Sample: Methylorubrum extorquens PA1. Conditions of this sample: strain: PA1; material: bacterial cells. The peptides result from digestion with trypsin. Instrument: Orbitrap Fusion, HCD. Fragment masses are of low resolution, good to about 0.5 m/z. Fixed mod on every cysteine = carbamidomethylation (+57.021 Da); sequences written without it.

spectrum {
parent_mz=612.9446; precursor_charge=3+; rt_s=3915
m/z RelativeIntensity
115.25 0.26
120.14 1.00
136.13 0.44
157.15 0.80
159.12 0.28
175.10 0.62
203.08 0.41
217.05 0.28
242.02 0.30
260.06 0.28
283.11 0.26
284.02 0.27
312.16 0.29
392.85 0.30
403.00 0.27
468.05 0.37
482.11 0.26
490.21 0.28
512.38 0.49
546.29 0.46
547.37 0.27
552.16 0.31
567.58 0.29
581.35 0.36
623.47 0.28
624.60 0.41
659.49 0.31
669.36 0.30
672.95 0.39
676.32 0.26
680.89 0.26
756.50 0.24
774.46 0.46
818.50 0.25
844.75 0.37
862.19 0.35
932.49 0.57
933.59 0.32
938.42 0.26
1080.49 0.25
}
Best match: SDGSFTYFASDIAYHR, confident
Modifications: none
Chemical formula: C83H113N21O27
Calculated monoisotopic mass: 1835.8115 Da
Precursor error: +0.3 ppm
Intensity explained: 43%
Backbone bonds with an ion: 8 of 15
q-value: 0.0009
Protein: Arginine--tRNA ligase (argS, A9W7L3)
Protein positions: 325-340
Organism: Methylorubrum extorquens
Explained peaks: 120.14 = immonium F | 157.15 = y1-H2O | 175.10 = y1 | 932.49 = y8 | 546.29 = y4 | 774.46 = y6 | 136.13 = immonium Y | 203.08 = b2 | 933.59 = y8 13C | 659.49 = y5 | 242.02 = b3-H2O | 312.16 = y2 | 260.06 = b3